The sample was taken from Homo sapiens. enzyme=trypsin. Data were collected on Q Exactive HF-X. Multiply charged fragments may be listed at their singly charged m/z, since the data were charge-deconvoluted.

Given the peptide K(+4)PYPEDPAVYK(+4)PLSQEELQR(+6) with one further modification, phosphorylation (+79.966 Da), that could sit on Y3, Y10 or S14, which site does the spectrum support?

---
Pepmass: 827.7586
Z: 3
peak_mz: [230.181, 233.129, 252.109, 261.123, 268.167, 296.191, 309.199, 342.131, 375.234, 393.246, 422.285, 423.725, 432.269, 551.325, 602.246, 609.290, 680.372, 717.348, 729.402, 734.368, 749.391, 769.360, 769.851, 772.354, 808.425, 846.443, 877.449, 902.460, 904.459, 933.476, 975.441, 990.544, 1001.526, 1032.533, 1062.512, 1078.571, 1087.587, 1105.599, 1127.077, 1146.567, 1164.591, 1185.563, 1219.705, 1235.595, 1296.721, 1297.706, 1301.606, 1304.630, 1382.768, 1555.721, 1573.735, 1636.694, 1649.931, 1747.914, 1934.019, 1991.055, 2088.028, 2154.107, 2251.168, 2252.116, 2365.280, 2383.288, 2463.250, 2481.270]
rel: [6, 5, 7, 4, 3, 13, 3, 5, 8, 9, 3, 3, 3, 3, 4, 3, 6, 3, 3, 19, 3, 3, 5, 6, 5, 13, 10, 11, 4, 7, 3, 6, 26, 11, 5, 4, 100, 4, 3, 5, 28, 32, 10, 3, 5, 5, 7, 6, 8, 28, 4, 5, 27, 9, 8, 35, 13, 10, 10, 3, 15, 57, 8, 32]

The site that agrees with b10 at 1164.591, y9 at 1185.563 and b11 at 1296.721 is S14 and not Y10. The modification must be on S14, not on Y3, to fit b9 at 1001.526, b10 at 1164.591 and y9 at 1185.563. S14 is the modified position, so the peptide reads K(+4)PYPEDPAVYK(+4)PLS(ph)QEELQR(+6).

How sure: very high, 99%
Fragment annotation: 309.199 -> y2, 422.285 -> y3, 551.325 -> y4, 680.372 -> y5, 808.425 -> y6, 975.441 -> y7, 1185.563 -> y9, 1747.914 -> y14, 2252.116 -> y18, 230.181 -> b2, 393.246 -> b3, 734.368 -> b6, 902.460 -> b8, 1001.526 -> b9, 1164.591 -> b10, 1296.721 -> b11, 877.449 -> y7-H3PO4, 990.544 -> y8-H3PO4, 1087.587 -> y9-H3PO4, 1219.705 -> y10-H3PO4, 1382.768 -> y11-H3PO4, 1649.931 -> y14-H3PO4, 1991.055 -> y17-H3PO4, 2154.107 -> y18-H3PO4, 2251.168 -> y19-H3PO4, 375.234 -> b3-H2O, 717.348 -> b6-NH3, 1146.567 -> b10-H2O, 2481.270 -> precursor, 233.129 -> int. PY-CO, 261.123 -> int. PY, 268.167 -> int. PAV, 296.191 -> int. YK(+4), 342.131 -> int. PED, 602.246 -> int. PYPED, 609.290 -> int. PEDPAV